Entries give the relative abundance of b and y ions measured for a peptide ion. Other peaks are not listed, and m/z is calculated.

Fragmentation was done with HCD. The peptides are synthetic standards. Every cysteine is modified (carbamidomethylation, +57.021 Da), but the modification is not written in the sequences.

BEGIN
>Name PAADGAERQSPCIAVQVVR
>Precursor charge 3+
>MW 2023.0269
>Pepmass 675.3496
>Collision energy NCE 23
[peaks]
169.097 <340>(b2) 175.119 <40>(y1) 240.134 <170>(b3) 274.187 <10>(y2) 355.161 <240>(b4) 373.256 <30>(y3)
412.183 <20>(b5) 448.715 <30>(b9 2+) 483.220 <50>(b6) 492.231 <260>(b10 2+) 501.314 <90>(y4) 521.297 <300>(y9 2+)
540.757 <40>(b11 2+) 564.813 <40>(y10 2+) 600.383 <120>(y5) 612.262 <50>(b7) 620.772 <200>(b12 2+) 671.420 <280>(y6)
677.314 <240>(b13 2+) 706.893 <80>(y12 2+) 712.833 <180>(b14 2+) 762.367 <70>(b15 2+) 768.363 <10>(b8) 771.414 <130>(y13 2+)
784.504 <100>(y7) 806.933 <90>(y14 2+) 826.396 <40>(b16 2+) 835.444 <519>(y15 2+) 875.931 <40>(b17 2+) 892.957 <380>(y16 2+)
896.422 <30>(b9) 925.465 <40>(b18 2+) 928.476 <999>(y17 2+) 944.535 <30>(y8) 963.994 <470>(y18 2+) 983.454 <110>(b10)
1041.587 <120>(y9)
END

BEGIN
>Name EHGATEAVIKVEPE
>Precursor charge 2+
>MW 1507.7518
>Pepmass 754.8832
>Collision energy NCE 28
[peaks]
148.060 <80>(y1) 245.113 <999>(y2) 267.109 <290>(b2) 324.130 <60>(b3) 374.156 <80>(y3) 395.167 <80>(b4)
496.215 <30>(b5) 568.309 <90>(b11 2+) 601.319 <130>(y5) 625.258 <50>(b6) 632.830 <200>(b12 2+) 681.357 <70>(b13 2+)
690.362 <90>(y13 2+) 696.295 <70>(b7) 714.403 <90>(y6) 795.363 <140>(b8) 813.472 <40>(y7) 884.509 <40>(y8)
908.447 <160>(b9) 1013.551 <40>(y9) 1114.599 <70>(y10) 1135.611 <90>(b11) 1185.636 <20>(y11) 1242.658 <130>(y12)
1264.653 <310>(b12)
END

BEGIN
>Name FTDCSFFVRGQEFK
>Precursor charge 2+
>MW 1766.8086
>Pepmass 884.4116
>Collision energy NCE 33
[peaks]
147.113 <709>(y1) 249.123 <529>(b2) 294.181 <979>(y2) 364.150 <390>(b3) 423.224 <380>(y3) 702.840 <889>(y11 2+)
760.354 <559>(y12 2+) 764.405 <549>(y6) 810.877 <739>(y13 2+) 863.473 <400>(y7) 1010.542 <809>(y8) 1157.610 <869>(y9)
1244.642 <999>(y10) 1345.599 <390>(b11) 1404.673 <430>(y11) 1474.642 <559>(b12) 1519.700 <899>(y12)
END

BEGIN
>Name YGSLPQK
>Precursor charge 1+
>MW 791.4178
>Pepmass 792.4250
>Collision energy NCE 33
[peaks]
147.113 <20>(y1) 221.092 <60>(b2) 275.171 <70>(y2) 308.124 <170>(b3) 372.224 <999>(y3) 421.208 <20>(b4)
485.308 <40>(y4) 518.261 <10>(b5) 572.340 <20>(y5) 629.362 <20>(y6)
END

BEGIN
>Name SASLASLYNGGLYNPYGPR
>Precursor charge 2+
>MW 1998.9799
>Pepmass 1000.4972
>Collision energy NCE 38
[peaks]
159.076 <300>(b2) 175.119 <130>(y1) 246.108 <440>(b3) 329.193 <300>(y3) 359.193 <190>(b4) 430.230 <120>(b5)
492.257 <80>(y4) 517.262 <70>(b6) 547.275 <20>(y10 2+) 589.309 <999>(y5) 703.352 <410>(y6) 866.416 <440>(y7)
979.500 <180>(y8) 1036.521 <280>(y9) 1093.542 <819>(y10) 1207.585 <879>(y11) 1370.649 <999>(y12) 1483.733 <210>(y13)
1570.765 <350>(y14) 1641.802 <110>(y15)
END

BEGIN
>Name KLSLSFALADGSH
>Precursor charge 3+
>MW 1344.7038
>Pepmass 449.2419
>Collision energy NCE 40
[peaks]
156.077 <999>(y1) 242.186 <40>(b2) 243.109 <180>(y2) 300.130 <300>(y3) 329.218 <40>(b3) 415.157 <290>(y4)
442.302 <30>(b4) 486.194 <400>(y5) 529.334 <110>(b5) 599.278 <110>(y6) 670.315 <30>(y7) 676.403 <140>(b6)
747.440 <110>(b7) 860.524 <10>(b8)
END

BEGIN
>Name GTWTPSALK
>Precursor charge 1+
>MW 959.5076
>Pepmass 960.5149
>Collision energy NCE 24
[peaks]
331.234 <40>(y3) 446.203 <110>(b4) 515.319 <999>(y5) 616.366 <150>(y6) 701.325 <150>(b7) 802.446 <80>(y7)
814.409 <270>(b8)
END

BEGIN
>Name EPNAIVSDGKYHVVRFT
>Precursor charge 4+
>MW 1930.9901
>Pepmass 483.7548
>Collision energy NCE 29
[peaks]
120.066 <30>(y1) 311.190 <10>(y5 2+) 369.542 <80>(y9 3+) 379.719 <30>(y6 2+) 407.884 <20>(y10 3+) 412.183 <30>(b4)
423.235 <40>(y3) 436.895 <160>(y11 3+) 461.251 <30>(y7 2+) 469.917 <260>(y12 3+) 507.612 <70>(y13 3+) 522.303 <110>(y4)
525.267 <30>(b5) 531.291 <40>(y14 3+) 553.809 <220>(y9 2+) 569.306 <20>(y15 3+) 601.656 <10>(y16 3+) 611.322 <210>(y10 2+)
621.372 <90>(y5) 624.335 <10>(b6) 654.838 <999>(y11 2+) 704.373 <490>(y12 2+) 758.431 <90>(y6) 760.915 <90>(y13 2+)
796.433 <10>(y14 2+) 921.494 <70>(y7)
END

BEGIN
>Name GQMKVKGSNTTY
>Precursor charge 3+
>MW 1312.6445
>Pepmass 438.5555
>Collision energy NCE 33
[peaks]
182.081 <999>(y1) 186.087 <709>(b2) 283.129 <100>(y2) 317.128 <90>(b3) 445.223 <20>(b4) 465.745 <60>(b9 2+)
516.269 <30>(b10 2+) 544.291 <160>(b5) 729.408 <40>(b7) 816.440 <50>(b8) 930.483 <70>(b9)
END

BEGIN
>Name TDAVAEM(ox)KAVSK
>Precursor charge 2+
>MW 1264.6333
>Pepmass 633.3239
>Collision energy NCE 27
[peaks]
147.113 <130>(y1) 217.082 <330>(b2) 234.145 <509>(y2) 288.119 <999>(b3) 333.213 <120>(y3) 387.187 <320>(b4)
404.250 <100>(y4) 440.234 <120>(y8 2+) 458.225 <90>(b5) 467.221 <20>(b9 2+) 489.768 <250>(y9 2+) 525.287 <899>(y10 2+)
532.345 <60>(y5) 560.271 <20>(b11 2+) 582.800 <160>(y11 2+) 587.267 <50>(b6) 679.381 <140>(y6) 734.303 <30>(b7)
808.423 <270>(y7) 862.398 <40>(b8) 879.460 <829>(y8) 933.435 <100>(b9) 978.529 <140>(y9) 1032.503 <240>(b10)
1049.566 <110>(y10) 1119.535 <50>(b11)
END

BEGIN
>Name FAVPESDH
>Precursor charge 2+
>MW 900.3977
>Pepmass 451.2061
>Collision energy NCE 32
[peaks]
156.077 <290>(y1) 219.113 <929>(b2) 271.104 <140>(y2) 292.619 <320>(y5 2+) 318.181 <30>(b3) 342.153 <20>(y6 2+)
358.136 <330>(y3) 487.178 <110>(y4) 584.231 <999>(y5) 683.299 <150>(y6) 754.337 <30>(y7)
END

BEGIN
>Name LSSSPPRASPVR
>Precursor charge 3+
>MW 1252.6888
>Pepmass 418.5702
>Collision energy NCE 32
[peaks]
175.119 <180>(y1) 201.123 <110>(b2) 371.240 <10>(y3) 391.735 <40>(y7 2+) 440.262 <190>(y8 2+) 458.272 <10>(y4)
483.778 <90>(y9 2+) 527.294 <599>(y10 2+) 529.309 <50>(y5) 570.810 <999>(y11 2+)
END

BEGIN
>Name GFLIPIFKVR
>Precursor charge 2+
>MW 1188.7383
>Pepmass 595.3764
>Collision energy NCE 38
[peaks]
175.119 <70>(y1) 205.097 <350>(b2) 274.187 <30>(y2) 318.181 <310>(b3) 380.247 <150>(y6 2+) 402.282 <20>(y3)
549.351 <130>(y4) 662.435 <60>(y5) 759.488 <999>(y6) 872.572 <80>(y7) 985.656 <50>(y8)
END